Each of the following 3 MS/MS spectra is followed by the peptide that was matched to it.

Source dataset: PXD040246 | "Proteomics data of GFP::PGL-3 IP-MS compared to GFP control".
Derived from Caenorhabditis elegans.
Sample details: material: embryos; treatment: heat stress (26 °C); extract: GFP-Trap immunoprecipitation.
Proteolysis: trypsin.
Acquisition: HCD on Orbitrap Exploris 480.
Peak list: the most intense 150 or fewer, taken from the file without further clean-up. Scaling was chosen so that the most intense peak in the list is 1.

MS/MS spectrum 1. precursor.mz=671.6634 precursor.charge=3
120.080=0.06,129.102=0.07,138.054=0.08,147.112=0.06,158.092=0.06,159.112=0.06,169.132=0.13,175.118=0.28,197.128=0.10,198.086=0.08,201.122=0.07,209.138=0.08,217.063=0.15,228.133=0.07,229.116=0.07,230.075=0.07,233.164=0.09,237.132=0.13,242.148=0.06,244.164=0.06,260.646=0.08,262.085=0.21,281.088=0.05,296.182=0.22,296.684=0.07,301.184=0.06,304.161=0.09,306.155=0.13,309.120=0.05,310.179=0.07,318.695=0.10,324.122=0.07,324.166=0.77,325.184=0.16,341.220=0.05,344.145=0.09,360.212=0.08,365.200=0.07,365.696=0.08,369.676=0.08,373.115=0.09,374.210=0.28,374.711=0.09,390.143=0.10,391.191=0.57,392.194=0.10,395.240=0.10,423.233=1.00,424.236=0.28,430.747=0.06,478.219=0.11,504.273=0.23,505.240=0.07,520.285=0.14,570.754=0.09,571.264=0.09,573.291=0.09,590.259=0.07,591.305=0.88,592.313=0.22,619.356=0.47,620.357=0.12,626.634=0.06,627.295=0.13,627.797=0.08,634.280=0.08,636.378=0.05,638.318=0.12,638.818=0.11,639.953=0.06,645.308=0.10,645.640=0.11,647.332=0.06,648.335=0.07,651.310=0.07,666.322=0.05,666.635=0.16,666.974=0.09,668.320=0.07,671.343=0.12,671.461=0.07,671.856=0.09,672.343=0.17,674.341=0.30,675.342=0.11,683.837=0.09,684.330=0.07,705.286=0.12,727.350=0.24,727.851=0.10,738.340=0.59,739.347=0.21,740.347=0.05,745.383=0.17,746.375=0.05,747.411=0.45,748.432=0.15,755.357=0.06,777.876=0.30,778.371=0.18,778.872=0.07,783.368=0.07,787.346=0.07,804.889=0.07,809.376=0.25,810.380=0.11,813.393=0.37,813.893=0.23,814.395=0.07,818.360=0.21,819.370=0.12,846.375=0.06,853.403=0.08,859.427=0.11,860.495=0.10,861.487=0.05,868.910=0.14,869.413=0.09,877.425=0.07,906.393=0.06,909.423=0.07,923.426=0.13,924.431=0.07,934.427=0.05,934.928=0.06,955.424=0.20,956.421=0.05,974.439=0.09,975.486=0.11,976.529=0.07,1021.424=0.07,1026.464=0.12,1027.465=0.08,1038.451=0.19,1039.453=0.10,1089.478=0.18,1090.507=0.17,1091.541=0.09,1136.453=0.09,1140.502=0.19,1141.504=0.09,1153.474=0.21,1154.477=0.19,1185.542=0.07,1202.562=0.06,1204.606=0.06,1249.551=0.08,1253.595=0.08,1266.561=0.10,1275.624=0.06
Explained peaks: {"423.233": "b4", "591.305": "y5", "324.166": "b3", "738.340": "y6", "391.191": "y3", "619.356": "b6", "747.411": "b7", "674.341": "y6-CH4SO", "374.210": "b7²⁺", "424.236": "b4+i", "175.118": "y1", "809.376": "y7", "504.273": "y4", "592.313": "y5+i", "1153.474": "y10", "739.347": "y6+i", "1038.451": "y9", "1154.477": "y10+i", "1089.478": "y10-CH4SO", "745.383": "y7-CH4SO", "325.184": "int(PVQ)", "520.285": "b5", "237.132": "int(VH)", "306.155": "b3-H2O", "923.426": "y8", "169.132": "int(VP-CO)", "638.318": "b12²⁺", "620.357": "b6+i", "859.427": "y8-CH4SO", "675.342": "y6-CH4SO+i", "810.380": "y7+i", "638.818": "b12²⁺+i", "1266.561": "y11", "197.128": "int(VP)", "395.240": "a4", "860.495": "b8", "392.194": "y3+i", "1039.453": "y9+i", "1136.453": "y10-NH3", "304.161": "y2", "374.711": "b7²⁺+i", "573.291": "y5-H2O", "344.145": "int(LDD)", "260.646": "b5²⁺", "1249.551": "y11-NH3", "365.696": "b7-NH3²⁺", "369.676": "y6²⁺", "209.138": "int(VH-CO)", "230.075": "int(DN)", "201.122": "int(SI)", "668.320": "int(PVQLDD)", "1021.424": "y9-NH3", "365.200": "b7-H2O²⁺", "228.133": "int(VQ)", "229.116": "int(LD)", "924.431": "y8+i", "310.179": "b6²⁺", "787.346": "y14-NH3²⁺", "1204.606": "b11", "242.148": "int(QL)", "430.747": "b8²⁺", "755.357": "b14²⁺", "1275.624": "b12", "159.112": "a2", "158.092": "y1-NH3", "1202.562": "y11-CH4SO", "906.393": "y8-NH3", "740.347": "y6+2i"}
Putative peptide: SVHVPVQLDDNAM(+15.99)SISER - secure, 99%
Formula: C83H137N25O31S; Share of listed intensity explained: 59%

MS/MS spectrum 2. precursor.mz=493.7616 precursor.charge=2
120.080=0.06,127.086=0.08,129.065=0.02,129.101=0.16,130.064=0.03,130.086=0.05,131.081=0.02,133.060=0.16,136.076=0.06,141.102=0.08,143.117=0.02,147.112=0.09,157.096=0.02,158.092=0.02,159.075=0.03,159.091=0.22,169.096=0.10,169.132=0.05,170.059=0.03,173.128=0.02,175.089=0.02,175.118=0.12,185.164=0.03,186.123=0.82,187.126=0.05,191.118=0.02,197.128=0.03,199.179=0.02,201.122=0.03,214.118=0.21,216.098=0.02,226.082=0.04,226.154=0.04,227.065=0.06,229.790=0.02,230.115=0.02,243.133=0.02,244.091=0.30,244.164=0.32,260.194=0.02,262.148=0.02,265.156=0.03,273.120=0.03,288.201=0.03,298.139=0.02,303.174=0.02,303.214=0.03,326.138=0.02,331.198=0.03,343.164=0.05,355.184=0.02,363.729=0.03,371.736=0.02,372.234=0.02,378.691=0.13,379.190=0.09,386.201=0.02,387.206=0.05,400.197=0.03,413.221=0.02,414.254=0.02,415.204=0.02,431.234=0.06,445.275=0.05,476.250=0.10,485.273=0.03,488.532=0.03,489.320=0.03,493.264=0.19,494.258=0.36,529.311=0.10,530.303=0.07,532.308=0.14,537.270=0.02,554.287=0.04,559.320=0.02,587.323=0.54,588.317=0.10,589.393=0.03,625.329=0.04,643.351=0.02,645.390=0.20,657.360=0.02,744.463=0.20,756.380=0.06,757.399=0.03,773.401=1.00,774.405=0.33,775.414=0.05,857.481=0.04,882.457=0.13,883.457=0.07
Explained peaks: {"773.401": "y6", "186.123": "a2", "587.323": "y5", "774.405": "y6+i", "159.091": "W immonium", "214.118": "b2", "129.101": "int(GV-CO)", "378.691": "y6-NH3²⁺", "175.118": "y1", "379.190": "y6-NH3²⁺+i", "530.303": "y4", "431.234": "y3", "756.380": "y6-NH3", "187.126": "a2+i", "387.206": "y6²⁺", "775.414": "y6+2i", "400.197": "b3", "303.174": "y2", "158.092": "y1-NH3", "413.221": "y3-H2O", "157.096": "int(GV)"}
Putative peptide: NVWGVQQR - secure, 99%
Formula: C43H67N15O12; Share of listed intensity explained: 49%

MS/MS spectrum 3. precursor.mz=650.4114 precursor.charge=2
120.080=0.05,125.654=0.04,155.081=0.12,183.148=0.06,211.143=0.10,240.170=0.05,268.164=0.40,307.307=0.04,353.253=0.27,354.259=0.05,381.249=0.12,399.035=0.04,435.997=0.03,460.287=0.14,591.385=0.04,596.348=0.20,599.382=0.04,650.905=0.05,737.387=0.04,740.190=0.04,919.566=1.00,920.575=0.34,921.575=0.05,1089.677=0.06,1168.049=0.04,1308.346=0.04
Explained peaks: {"919.566": "y9", "268.164": "b3", "920.575": "y9+i", "353.253": "a4", "596.348": "y6", "460.287": "y9²⁺", "155.081": "int(PG)", "381.249": "b4", "211.143": "b2", "183.148": "a2", "1089.677": "y11", "240.170": "a3", "354.259": "a4+i", "921.575": "y9+2i", "591.385": "b6"}
Putative peptide: IPGIPLLPGGIPR - probable, 90%
Formula: C62H106N16O14; Share of listed intensity explained: 87%